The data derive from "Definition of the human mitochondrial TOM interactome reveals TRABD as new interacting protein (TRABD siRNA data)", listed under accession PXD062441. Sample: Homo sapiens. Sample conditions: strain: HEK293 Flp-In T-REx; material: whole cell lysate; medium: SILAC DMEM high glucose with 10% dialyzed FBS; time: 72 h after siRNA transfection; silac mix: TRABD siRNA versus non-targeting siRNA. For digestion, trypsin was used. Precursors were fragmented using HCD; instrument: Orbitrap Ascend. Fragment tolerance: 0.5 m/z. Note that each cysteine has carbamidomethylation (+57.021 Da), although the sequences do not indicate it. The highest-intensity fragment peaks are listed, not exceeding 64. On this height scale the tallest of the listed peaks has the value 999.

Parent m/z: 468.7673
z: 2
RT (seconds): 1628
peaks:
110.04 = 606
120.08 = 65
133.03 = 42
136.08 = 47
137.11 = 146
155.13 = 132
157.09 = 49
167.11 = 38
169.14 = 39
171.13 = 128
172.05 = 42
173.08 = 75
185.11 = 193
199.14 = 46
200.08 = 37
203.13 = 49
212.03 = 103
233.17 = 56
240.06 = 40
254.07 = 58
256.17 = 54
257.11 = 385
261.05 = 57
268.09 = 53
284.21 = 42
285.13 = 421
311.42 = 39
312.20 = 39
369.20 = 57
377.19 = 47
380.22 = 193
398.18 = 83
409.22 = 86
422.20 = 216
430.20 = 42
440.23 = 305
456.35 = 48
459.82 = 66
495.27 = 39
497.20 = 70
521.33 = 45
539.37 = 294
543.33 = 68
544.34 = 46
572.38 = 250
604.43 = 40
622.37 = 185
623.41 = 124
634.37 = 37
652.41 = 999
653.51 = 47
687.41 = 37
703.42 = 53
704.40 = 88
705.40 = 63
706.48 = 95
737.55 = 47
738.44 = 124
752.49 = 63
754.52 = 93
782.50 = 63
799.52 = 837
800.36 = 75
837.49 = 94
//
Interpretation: HFIVPASR[+10.0083] (80%) / HFLVPASR[+10.0083] (20%)
Neutral mass: 935.520 Da
Peak labels for the first candidate:
  120.08 F immonium
  167.11 y1-H2O
  185.11 y1
  254.07 y2-H2O
  257.11 a2
  285.13 b2
  380.22 b3-H2O
  398.18 b3
  422.20 y4-H2O
  440.23 y4
  497.20 b4
  521.33 y5-H2O
  539.37 y5
  634.37 y6-H2O
  652.41 y6
  653.51 y6 13C
  752.49 b7
  782.50 y7-NH3
  799.52 y7
  800.36 y7 13C